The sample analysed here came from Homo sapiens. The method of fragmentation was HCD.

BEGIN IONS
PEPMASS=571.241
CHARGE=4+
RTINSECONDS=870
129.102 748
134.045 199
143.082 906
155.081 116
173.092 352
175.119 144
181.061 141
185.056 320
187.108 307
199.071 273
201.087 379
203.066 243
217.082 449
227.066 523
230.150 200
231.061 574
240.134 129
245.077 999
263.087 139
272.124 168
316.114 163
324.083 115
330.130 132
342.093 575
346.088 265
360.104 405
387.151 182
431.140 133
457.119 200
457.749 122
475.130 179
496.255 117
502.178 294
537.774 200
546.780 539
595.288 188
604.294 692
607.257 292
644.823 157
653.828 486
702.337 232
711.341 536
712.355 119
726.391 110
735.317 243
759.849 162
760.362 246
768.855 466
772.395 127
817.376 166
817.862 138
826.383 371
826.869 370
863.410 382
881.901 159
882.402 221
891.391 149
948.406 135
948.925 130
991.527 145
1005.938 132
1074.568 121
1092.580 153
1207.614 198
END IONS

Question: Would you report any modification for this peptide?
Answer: Modifications to report: none.

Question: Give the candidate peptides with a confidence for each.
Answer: AAEDDEDDDVDTKKQKTDED
Match confidence: 99%

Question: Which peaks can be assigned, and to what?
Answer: 134.045 y1, 263.087 y2, 607.257 y5, 735.317 y6, 863.410 y7, 496.255 y8 2+, 546.780 y9 2+, 604.294 y10 2+, 653.828 y11 2+, 711.341 y12 2+, 768.855 y13 2+, 948.406 y16 2+, 143.082 b2, 272.124 b3, 387.151 b4, 502.178 b5, 245.077 y2-H2O, 360.104 y3-H2O, 537.774 y9-H2O 2+, 595.288 y10-H2O 2+, 644.823 y11-H2O 2+, 702.337 y12-H2O 2+, 759.849 y13-H2O 2+, 817.862 y14-NH3 2+, 173.092 int AE-CO, 199.071 int DT-H2O, 201.087 int AE, 203.066 int DD-CO, 217.082 int DT, 230.150 int TK, 231.061 int DD, 316.114 int AED, 330.130 int DDV, 346.088 int DDD, 431.140 int AEDD, 475.130 int DDED

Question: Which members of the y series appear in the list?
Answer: y1, y2, y5, y6, y7, y8, y9, y10, y11, y12, y13 and y16.

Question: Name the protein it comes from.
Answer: Prothymosin alpha (PTMA, P06454), residues 91 to 110.

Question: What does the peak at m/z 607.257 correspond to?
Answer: m/z 607.257: y5, the last 5 residues (KTDED), charge 1+.

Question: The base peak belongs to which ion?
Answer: At m/z 245.077 the ion is y2-H2O, which denotes the last 2 residues (ED), charge 1+ after loss of water.